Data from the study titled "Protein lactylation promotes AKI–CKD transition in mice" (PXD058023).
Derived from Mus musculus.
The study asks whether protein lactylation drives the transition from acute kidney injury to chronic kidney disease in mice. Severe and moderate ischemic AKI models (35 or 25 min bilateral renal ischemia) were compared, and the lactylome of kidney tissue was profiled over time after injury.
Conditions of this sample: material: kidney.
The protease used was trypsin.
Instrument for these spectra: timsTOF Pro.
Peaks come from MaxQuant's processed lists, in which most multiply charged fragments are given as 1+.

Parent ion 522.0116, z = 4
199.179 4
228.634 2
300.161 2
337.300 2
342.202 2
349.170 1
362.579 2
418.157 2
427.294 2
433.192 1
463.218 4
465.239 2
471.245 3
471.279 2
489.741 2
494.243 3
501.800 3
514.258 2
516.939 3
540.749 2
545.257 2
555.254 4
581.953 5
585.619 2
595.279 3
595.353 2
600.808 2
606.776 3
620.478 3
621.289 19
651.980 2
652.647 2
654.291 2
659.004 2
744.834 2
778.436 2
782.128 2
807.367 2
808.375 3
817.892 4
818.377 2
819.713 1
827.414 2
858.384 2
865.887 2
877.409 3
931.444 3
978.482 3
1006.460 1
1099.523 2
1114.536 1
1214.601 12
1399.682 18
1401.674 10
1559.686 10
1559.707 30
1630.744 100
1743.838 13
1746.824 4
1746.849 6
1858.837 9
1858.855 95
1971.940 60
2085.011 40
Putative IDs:
#1 ILDIAC(cam)WVHHK(hib)YNSDK | 0.85
Calculated monoisotopic mass: 2084.0149 Da
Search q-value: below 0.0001
Protein match: Cathepsin D (Ctsd, P18242)
Residues: 112-127
Organism: Mus musculus
Stretches of unproven order: W7-V8, H9-Y12, S14-K16
Assigned peaks: 199.179 a2, 342.202 b3, 349.170 y3, 418.157 AC(cam)W internal, 463.218 y4, 581.953 y13^3+, 807.367 y12-NH3^2+, 1114.536 y8, 1399.682 y10, 1559.707 y11, 1630.744 y12, 1743.838 y13, 1858.855 y14, 1971.940 y15, 2085.011 p